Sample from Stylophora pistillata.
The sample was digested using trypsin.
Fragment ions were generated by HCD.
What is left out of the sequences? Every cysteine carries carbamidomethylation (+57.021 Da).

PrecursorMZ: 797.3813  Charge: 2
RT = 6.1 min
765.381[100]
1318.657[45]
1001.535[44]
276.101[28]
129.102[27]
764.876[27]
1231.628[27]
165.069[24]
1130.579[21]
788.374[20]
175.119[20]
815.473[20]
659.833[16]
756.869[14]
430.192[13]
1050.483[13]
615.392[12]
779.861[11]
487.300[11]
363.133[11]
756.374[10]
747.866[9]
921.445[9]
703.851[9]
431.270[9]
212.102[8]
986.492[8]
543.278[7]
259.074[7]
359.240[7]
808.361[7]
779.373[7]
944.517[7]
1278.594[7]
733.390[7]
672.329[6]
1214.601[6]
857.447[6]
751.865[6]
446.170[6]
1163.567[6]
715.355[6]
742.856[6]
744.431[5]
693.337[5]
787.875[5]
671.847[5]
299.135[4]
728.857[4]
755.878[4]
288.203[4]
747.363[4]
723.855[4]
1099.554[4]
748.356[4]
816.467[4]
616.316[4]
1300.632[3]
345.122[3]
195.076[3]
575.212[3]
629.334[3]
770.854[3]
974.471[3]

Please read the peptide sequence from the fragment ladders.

The precursor has m/z 797.3813 and charge 2+, which gives a neutral mass of 1592.748 Da.

We read the y series from the C-terminus, starting from water plus a proton (19.018):
y1 175.119: +156.101 = R
y2 288.203: +113.084 = L/I
y3 359.240: +71.037 = A
y4 487.300: +128.060 = Q
y5 615.392: +128.092 = K
y6 744.431: +129.039 = E
y7 815.473: +71.042 = A
y8 944.517: +129.044 = E
y9 1001.535: +57.018 = G
y10 1130.579: +129.044 = E
y11 1231.628: +101.049 = T
y12 1318.657: +87.029 = S
Remaining mass between the last y ion and MH+: 275.10 = a gap consistent with M(+15.99) + Q

In the b series, reading runs from the N-terminus and begins at a proton (1.007):
b2 276.101: +275.094 = a gap consistent with M(+15.99) + Q
b3 363.133: +87.032 = S

Together the steps give {275.094}STEGEAEKQALR, with each open stretch written as its mass. I and L are not distinguished.

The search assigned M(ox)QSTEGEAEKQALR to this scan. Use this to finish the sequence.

275.094: M(ox)Q, 275.094 by calculation
Peptide mass: 1592.746 Da (calculated).

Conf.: confident, 99%
Assignments: {"175.119": "y1", "212.102": "b2-CH4SO", "259.074": "b2-NH3", "276.101": "b2", "288.203": "y2", "299.135": "b3-CH4SO", "345.122": "b3-H2O", "359.240": "y3", "363.133": "b3", "446.170": "b4-H2O", "487.300": "y4", "575.212": "b5-H2O", "615.392": "y5", "616.316": "y11^2", "659.833": "y12^2", "715.355": "y13-NH3^2", "723.855": "y13^2", "744.431": "y6", "765.381": "p-CH4SO^2", "788.374": "p-H2O^2", "815.473": "y7", "944.517": "y8", "1001.535": "y9", "1130.579": "y10", "1214.601": "y11-NH3", "1231.628": "y11", "1318.657": "y12"}